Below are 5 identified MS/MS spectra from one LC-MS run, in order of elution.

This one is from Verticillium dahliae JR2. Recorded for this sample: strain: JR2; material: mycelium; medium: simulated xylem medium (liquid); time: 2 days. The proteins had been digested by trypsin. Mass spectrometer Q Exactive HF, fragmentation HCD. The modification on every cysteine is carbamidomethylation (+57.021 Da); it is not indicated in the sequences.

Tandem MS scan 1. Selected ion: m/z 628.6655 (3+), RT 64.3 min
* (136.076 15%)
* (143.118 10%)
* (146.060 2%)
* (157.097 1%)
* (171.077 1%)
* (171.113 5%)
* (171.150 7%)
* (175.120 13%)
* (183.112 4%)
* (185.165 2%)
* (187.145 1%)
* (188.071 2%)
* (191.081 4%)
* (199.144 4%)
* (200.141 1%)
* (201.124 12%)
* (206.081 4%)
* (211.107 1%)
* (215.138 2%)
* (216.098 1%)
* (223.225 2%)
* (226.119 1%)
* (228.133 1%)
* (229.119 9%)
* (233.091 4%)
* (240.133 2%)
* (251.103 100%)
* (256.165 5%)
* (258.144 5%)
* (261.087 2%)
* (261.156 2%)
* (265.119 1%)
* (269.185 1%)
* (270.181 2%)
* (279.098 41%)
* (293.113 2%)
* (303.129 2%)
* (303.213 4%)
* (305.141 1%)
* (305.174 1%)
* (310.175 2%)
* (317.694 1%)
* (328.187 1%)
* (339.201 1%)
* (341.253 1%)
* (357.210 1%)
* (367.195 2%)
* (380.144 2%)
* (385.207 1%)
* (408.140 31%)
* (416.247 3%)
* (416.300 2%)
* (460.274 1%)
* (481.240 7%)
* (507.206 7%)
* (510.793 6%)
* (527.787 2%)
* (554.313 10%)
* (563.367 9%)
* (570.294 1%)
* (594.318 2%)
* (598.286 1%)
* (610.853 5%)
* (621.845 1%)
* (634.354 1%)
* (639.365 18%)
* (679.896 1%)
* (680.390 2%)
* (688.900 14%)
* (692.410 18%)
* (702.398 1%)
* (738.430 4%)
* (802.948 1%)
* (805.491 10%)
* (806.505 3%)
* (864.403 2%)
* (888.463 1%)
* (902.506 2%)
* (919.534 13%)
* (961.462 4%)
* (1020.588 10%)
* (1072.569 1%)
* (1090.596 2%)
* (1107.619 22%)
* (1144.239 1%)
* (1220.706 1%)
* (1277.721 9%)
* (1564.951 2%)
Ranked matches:
1) DYEVVGLSTNIEFLKR via the M+1 peak (confidence 0.90)
Mods: none
Fragment assignments: 175.120 = y_1 +R; 303.213 = y_2 +K; 416.300 = y_3 +L; 563.367 = y_4 +F; 692.410 = y_5 +E; 805.491 = y_6 +I; 919.534 = y_7 +N; 460.274 = y_7^2+; 1020.588 = y_8 +T; 510.793 = y_8^2+; 1107.619 = y_9 +S; 554.313 = y_9^2+; 1220.706 = y_10 +L; 610.853 = y_10^2+; 1277.721 = y_11 +G; 639.365 = y_11^2+; 688.900 = y_12^2+ +V; 738.430 = y_13^2+ +V; 802.948 = y_14^2+ +E; 279.098 = b_2 +DY; 408.140 = b_3 +E; 507.206 = b_4 +V; 200.141 = y_3-NH3^2+; 902.506 = y_7-NH3; 1090.596 = y_9-NH3; 679.896 = y_12-H2O^2+; 680.390 = y_12-NH3^2+; 261.087 = b_2-H2O; 251.103 = a_2; 380.144 = a_3; 143.118 = internal-GL-CO; 157.097 = internal-VG; 171.113 = internal-GL; 171.150 = internal-VV-CO; 183.112 = internal-LS-H2O; 199.144 = internal-VV; 201.124 = internal-LS; 211.107 = internal-EV-H2O; 216.098 = internal-TN; 228.133 = internal-NI; 229.119 = internal-EV; 240.133 = internal-GLS-H2O; 256.165 = internal-VVG; 258.144 = internal-GLS; 265.119 = internal-YE-CO; 270.181 = internal-VGL; 293.113 = internal-YE; 303.129 = internal-STN; 310.175 = internal-EVV-H2O; 328.187 = internal-EVV; 385.207 = internal-EVVG; 136.076 = immonium Y

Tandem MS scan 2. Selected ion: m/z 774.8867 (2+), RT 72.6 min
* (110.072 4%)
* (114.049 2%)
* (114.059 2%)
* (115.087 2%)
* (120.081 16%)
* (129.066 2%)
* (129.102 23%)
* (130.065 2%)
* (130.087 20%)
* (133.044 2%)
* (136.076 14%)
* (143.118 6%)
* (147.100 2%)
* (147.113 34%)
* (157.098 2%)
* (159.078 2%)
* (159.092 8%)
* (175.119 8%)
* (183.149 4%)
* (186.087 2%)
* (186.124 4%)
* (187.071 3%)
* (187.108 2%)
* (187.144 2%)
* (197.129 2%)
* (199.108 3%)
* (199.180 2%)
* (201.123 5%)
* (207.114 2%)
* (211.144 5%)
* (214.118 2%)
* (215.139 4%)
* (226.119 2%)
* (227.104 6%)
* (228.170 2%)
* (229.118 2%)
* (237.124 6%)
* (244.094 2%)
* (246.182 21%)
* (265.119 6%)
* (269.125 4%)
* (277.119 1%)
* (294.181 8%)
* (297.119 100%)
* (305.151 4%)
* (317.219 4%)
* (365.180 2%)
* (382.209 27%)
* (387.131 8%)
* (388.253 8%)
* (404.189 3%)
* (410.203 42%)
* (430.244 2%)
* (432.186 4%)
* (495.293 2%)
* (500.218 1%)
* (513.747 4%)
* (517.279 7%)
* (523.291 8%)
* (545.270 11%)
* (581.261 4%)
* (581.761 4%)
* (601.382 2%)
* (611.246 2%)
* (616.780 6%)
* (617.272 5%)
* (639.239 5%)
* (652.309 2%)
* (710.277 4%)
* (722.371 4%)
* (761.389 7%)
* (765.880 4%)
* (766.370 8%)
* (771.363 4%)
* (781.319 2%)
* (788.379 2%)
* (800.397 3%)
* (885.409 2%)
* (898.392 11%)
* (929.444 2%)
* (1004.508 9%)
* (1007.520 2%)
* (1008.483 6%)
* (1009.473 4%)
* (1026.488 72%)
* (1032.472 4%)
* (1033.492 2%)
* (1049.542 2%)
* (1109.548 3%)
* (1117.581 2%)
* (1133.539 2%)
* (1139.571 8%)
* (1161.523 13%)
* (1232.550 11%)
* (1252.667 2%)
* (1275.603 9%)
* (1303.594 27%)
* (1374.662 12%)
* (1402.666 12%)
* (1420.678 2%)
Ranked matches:
1) CPELDLVADIEFK (confidence 0.90)
Mods: only the fixed ones
Precursor mass error: +3.0 ppm
Fragment assignments: 147.113 = y_1 +K; 294.181 = y_2 +F; 722.371 = y_6; 1049.542 = y_9 +DLV; 387.131 = b_3 +CPE; 500.218 = b_4 +L; 1402.666 = b_12; 129.102 = y_1-H2O; 130.087 = y_1-NH3; 133.044 = a_1; 1374.662 = a_12; 765.880 = precursor-H2O^2+; 766.370 = precursor-NH3^2+; 120.081 = immonium F

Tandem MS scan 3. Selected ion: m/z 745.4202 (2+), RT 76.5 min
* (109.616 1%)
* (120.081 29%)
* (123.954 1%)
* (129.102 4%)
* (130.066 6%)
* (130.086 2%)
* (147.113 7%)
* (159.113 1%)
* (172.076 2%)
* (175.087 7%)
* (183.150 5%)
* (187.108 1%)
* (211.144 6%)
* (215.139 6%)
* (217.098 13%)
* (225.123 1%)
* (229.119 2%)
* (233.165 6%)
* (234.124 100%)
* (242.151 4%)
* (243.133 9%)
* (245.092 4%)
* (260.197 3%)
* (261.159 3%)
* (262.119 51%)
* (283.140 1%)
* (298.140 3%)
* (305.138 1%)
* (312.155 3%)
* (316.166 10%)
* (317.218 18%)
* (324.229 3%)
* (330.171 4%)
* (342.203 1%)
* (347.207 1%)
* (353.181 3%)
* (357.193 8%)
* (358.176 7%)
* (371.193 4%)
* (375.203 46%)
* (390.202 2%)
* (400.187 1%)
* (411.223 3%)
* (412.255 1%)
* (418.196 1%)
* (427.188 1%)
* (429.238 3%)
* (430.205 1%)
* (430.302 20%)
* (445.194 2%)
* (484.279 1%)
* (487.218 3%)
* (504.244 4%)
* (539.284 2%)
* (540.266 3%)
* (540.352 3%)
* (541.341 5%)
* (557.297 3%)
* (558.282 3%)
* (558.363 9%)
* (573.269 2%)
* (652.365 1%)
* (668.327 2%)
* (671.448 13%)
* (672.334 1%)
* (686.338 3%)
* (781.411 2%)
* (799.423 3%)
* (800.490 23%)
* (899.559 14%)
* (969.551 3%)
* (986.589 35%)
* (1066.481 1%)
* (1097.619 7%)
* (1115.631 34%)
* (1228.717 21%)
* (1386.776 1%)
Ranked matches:
1) NFLESVELQIGLK (confidence 0.99)
Mods: none
Precursor mass error: +4.7 ppm
Protein's organism: Verticillium dahliae
Fragment assignments: 147.113 = y_1 +K; 260.197 = y_2 +L; 317.218 = y_3 +G; 430.302 = y_4 +I; 558.363 = y_5 +Q; 671.448 = y_6 +L; 800.490 = y_7 +E; 899.559 = y_8 +V; 986.589 = y_9 +S; 1115.631 = y_10 +E; 1228.717 = y_11 +L; 262.119 = b_2 +NF; 375.203 = b_3 +L; 504.244 = b_4 +E; 129.102 = y_1-H2O; 130.086 = y_1-NH3; 1097.619 = y_10-H2O; 245.092 = b_2-NH3; 357.193 = b_3-H2O; 358.176 = b_3-NH3; 487.218 = b_4-NH3; 573.269 = b_5-H2O; 672.334 = b_6-H2O; 234.124 = a_2; 347.207 = a_3; 159.113 = internal-SV-CO; 187.108 = internal-SV; 215.139 = internal-LE-CO; 225.123 = internal-LE-H2O; 229.119 = internal-VE; 233.165 = internal-FL-CO; 242.151 = internal-LQ; 243.133 = internal-LE; 261.159 = internal-FL; 342.203 = internal-VEL; 353.181 = internal-ELQ-H2O; 371.193 = internal-ELQ; 390.202 = internal-FLE; 412.255 = internal-LQIG; 445.194 = internal-ESVE; 484.279 = internal-ELQI; 120.081 = immonium F

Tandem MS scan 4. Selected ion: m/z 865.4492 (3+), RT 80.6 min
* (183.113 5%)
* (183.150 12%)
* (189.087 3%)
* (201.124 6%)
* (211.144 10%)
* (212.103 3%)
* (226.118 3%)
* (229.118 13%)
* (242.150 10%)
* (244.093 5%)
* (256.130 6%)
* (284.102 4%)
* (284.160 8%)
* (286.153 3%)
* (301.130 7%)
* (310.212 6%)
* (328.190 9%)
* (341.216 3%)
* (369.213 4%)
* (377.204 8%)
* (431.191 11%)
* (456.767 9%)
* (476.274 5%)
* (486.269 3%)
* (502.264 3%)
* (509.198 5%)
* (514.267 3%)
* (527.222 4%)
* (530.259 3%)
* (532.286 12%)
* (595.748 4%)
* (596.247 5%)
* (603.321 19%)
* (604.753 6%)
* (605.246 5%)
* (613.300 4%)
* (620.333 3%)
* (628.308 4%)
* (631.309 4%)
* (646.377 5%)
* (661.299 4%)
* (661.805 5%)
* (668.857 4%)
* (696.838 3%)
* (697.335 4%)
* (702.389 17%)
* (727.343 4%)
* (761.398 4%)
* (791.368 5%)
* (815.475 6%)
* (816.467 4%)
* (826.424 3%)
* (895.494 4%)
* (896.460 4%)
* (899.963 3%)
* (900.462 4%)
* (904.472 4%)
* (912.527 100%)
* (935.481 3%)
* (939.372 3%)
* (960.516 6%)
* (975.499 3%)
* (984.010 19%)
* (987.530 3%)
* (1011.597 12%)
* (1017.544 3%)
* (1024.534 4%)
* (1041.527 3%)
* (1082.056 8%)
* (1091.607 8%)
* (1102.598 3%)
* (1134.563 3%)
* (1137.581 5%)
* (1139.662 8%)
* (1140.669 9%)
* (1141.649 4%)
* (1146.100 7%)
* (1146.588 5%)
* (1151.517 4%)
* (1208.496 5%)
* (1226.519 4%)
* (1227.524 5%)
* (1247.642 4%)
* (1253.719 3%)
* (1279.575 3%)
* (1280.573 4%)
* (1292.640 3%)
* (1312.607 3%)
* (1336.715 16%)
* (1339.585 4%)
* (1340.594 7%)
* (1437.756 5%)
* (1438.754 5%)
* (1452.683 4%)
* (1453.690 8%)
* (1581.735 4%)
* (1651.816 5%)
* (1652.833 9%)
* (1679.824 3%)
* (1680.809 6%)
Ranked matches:
1) IDVWNPAFDVTPHDLIDAVVTEK (confidence 0.99)
Mods: none
Precursor mass error: +7.5 ppm
Protein's organism: Verticillium dahliae
Fragment assignments: 377.204 = y_3 +TEK; 476.274 = y_4 +V; 646.377 = y_6 +AV; 761.398 = y_7 +D; 1102.598 = y_10 +DLI; 620.333 = y_11^2+ +H; 1336.715 = y_12 +P; 668.857 = y_12^2+; 1437.756 = y_13 +T; 826.424 = y_15^2+ +DV; 899.963 = y_16^2+ +F; 935.481 = y_17^2+ +A; 984.010 = y_18^2+ +P; 229.118 = b_2 +ID; 328.190 = b_3 +V; 514.267 = b_4 +W; 628.308 = b_5 +N; 975.499 = y_18-NH3^2+; 201.124 = a_2; 486.269 = a_4; 900.462 = y_16^2+ isotope; 1438.754 = y_13 isotope

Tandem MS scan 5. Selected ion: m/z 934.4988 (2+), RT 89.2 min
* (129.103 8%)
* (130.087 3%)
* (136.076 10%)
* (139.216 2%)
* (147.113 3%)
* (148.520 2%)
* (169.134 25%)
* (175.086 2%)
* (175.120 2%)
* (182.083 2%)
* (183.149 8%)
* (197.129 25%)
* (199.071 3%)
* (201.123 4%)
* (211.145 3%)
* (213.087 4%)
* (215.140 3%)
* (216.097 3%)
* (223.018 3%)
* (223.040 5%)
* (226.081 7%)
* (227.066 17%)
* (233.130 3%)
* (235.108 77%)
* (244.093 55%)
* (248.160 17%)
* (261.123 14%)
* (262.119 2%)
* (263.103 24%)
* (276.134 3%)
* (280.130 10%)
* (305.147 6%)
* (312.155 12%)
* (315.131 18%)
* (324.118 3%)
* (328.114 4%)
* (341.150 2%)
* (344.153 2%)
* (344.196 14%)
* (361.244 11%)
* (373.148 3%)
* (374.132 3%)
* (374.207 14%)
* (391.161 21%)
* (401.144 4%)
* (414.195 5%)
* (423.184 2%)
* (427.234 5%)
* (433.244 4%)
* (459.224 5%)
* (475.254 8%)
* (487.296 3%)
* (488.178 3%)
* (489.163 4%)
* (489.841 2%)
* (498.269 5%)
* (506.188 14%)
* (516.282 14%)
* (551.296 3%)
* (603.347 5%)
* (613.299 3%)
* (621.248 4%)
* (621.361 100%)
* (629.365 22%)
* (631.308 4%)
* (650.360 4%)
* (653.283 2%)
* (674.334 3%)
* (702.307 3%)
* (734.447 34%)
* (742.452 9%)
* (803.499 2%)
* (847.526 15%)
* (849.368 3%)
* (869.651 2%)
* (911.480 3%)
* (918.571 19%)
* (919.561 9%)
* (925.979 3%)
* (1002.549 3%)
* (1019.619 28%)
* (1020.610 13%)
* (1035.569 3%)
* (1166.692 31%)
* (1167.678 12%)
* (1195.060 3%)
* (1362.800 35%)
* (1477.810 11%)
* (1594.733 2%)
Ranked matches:
1) DFQDPVFTAILPYLTK (confidence 0.99)
Mods: none
Precursor mass error: +3.4 ppm
Protein's organism: Verticillium dahliae
Fragment assignments: 147.113 = y_1 +K; 248.160 = y_2 +T; 361.244 = y_3 +L; 621.361 = y_5 +PY; 734.447 = y_6 +L; 847.526 = y_7 +I; 918.571 = y_8 +A; 1019.619 = y_9 +T; 1166.692 = y_10 +F; 1362.800 = y_12 +PV; 1477.810 = y_13 +D; 263.103 = b_2 +DF; 391.161 = b_3 +Q; 506.188 = b_4 +D; 702.307 = b_6 +PV; 849.368 = b_7 +F; 129.103 = y_1-H2O; 130.087 = y_1-NH3; 603.347 = y_5-H2O; 373.148 = b_3-H2O; 374.132 = b_3-NH3; 488.178 = b_4-H2O; 489.163 = b_4-NH3; 235.108 = a_2; 925.979 = precursor-NH3^2+; 169.134 = internal-PV-CO; 183.149 = internal-LP-CO; 197.129 = internal-PV; 211.145 = internal-LP; 213.087 = internal-DP; 215.140 = internal-LT; 216.097 = internal-QD-CO; 233.130 = internal-PY-CO; 244.093 = internal-QD; 261.123 = internal-PY; 276.134 = internal-FQ; 312.155 = internal-DPV; 344.196 = internal-PVF; 374.207 = internal-LPY; 433.244 = internal-FTAI; 459.224 = internal-DPVF; 475.254 = internal-PYLT; 516.282 = internal-PVFTA; 629.365 = internal-PVFTAI; 136.076 = immonium Y